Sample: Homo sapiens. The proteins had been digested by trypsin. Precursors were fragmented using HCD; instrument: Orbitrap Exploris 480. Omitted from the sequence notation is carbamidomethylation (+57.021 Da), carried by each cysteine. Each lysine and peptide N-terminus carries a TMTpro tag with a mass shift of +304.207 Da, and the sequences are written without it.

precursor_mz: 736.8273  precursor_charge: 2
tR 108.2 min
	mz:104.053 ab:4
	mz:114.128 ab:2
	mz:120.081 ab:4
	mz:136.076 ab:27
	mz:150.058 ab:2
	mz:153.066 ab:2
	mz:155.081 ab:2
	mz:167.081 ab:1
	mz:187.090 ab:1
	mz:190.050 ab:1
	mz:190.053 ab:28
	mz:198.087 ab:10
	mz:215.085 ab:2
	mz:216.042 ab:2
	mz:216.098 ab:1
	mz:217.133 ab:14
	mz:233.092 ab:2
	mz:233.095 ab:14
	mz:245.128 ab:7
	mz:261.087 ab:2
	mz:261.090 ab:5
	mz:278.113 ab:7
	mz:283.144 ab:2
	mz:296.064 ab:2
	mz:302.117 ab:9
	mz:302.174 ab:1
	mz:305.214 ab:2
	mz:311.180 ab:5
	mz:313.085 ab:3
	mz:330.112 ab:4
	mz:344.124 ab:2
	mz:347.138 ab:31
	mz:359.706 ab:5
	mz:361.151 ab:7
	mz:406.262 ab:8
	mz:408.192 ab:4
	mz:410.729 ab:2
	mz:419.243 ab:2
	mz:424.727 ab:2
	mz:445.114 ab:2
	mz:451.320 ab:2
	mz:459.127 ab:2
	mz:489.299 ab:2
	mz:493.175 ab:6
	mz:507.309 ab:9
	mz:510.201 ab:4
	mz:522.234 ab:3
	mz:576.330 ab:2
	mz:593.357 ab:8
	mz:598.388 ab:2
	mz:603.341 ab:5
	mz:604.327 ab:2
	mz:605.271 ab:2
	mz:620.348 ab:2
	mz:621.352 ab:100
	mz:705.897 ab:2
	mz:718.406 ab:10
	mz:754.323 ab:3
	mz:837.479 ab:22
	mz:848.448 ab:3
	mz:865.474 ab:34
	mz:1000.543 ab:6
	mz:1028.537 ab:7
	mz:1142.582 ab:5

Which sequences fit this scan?
TTNPFYNT(ph)M [99%]

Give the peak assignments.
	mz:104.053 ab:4 immonium M
	mz:114.128 ab:2 ?
	mz:120.081 ab:4 immonium F
	mz:136.076 ab:27 immonium Y
	mz:150.058 ab:2 y1
	mz:153.066 ab:2 ?
	mz:155.081 ab:2 ?
	mz:167.081 ab:1 ?
	mz:187.090 ab:1 ?
	mz:190.050 ab:1 ?
	mz:190.053 ab:28 ?
	mz:198.087 ab:10 TN-H2O internal
	mz:215.085 ab:2 ?
	mz:216.042 ab:2 ?
	mz:216.098 ab:1 TN internal
	mz:217.133 ab:14 PF-CO internal
	mz:233.092 ab:2 ?
	mz:233.095 ab:14 y2-H3PO4
	mz:245.128 ab:7 PF internal
	mz:261.087 ab:2 ?
	mz:261.090 ab:5 ?
	mz:278.113 ab:7 YN internal
	mz:283.144 ab:2 ?
	mz:296.064 ab:2 NT(ph) internal
	mz:302.117 ab:9 ?
	mz:302.174 ab:1 ?
	mz:305.214 ab:2 tag ion
	mz:311.180 ab:5 ?
	mz:313.085 ab:3 ?
	mz:330.112 ab:4 ?
	mz:344.124 ab:2 ?
	mz:347.138 ab:31 y3-H3PO4
	mz:359.706 ab:5 ?
	mz:361.151 ab:7 ?
	mz:406.262 ab:8 b1
	mz:408.192 ab:4 PFY internal
	mz:410.729 ab:2 ?
	mz:419.243 ab:2 ?
	mz:424.727 ab:2 ?
	mz:445.114 ab:2 y3
	mz:451.320 ab:2 ?
	mz:459.127 ab:2 YNT(ph) internal
	mz:489.299 ab:2 b2-H2O
	mz:493.175 ab:6 ?
	mz:507.309 ab:9 b2
	mz:510.201 ab:4 y4-H3PO4
	mz:522.234 ab:3 NPFY internal
	mz:576.330 ab:2 ?
	mz:593.357 ab:8 a3
	mz:598.388 ab:2 ?
	mz:603.341 ab:5 b3-H2O
	mz:604.327 ab:2 b3-NH3
	mz:605.271 ab:2 ?
	mz:620.348 ab:2 ?
	mz:621.352 ab:100 b3
	mz:705.897 ab:2 ?
	mz:718.406 ab:10 b4
	mz:754.323 ab:3 y6-H3PO4
	mz:837.479 ab:22 a5
	mz:848.448 ab:3 b5-NH3
	mz:865.474 ab:34 b5
	mz:1000.543 ab:6 a6
	mz:1028.537 ab:7 b6
	mz:1142.582 ab:5 b7

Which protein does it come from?
Protein phosphatase Slingshot homolog 2 (SSH2, Q76I76), residues 1415 to 1423.

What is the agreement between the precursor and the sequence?
m/z (calc) = 736.8262; error = +1.4 ppm.

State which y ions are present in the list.
y1 and y3.

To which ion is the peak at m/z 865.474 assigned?
The ion b5 accounts for m/z 865.474: the first 5 residues (TTNPF), charge 1+.